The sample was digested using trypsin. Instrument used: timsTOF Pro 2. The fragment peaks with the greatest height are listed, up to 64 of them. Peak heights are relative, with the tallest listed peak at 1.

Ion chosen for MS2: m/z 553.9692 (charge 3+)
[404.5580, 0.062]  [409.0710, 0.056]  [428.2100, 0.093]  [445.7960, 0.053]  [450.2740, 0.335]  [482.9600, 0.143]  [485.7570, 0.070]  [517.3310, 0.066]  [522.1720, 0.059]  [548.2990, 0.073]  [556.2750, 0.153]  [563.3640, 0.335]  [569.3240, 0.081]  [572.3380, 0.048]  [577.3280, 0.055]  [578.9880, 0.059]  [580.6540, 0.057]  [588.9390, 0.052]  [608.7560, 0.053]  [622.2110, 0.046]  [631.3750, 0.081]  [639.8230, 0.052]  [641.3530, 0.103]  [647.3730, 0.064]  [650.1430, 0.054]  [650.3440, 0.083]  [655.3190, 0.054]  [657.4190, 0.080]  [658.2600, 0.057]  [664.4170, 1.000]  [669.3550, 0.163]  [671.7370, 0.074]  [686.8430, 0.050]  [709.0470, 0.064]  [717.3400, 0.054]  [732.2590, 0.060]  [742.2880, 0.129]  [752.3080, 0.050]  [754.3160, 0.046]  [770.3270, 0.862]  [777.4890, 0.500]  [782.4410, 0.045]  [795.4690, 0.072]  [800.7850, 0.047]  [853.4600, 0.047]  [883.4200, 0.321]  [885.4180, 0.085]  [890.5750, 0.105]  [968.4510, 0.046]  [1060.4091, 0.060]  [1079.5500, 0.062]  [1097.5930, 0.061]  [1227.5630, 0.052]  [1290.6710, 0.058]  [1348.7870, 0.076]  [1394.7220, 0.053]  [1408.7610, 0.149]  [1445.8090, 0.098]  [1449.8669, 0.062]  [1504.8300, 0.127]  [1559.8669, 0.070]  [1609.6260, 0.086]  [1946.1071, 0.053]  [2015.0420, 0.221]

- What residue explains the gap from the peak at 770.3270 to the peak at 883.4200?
  The match is leucine or isoleucine (L/I): gap 113.0930, residue mass 113.0841.

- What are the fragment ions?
  428.2100 (internal DPSK), 445.7960 (y7^2+), 450.2740 (y3), 548.2990 (precursor-NH3^3+), 563.3640 (y4), 631.3750 (y10^2+), 647.3730 (y5-NH3), 664.4170 (y5), 669.3550 (internal PSKQDI), 752.3080 (b7-H2O), 770.3270 (b7), 777.4890 (y6), 883.4200 (b8), 890.5750 (y7), 1079.5500 (b10-H2O), 1348.7870 (y11)

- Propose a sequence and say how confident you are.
  [Acetyl]-GDPSKQDILTIFKR
Conf.: 99%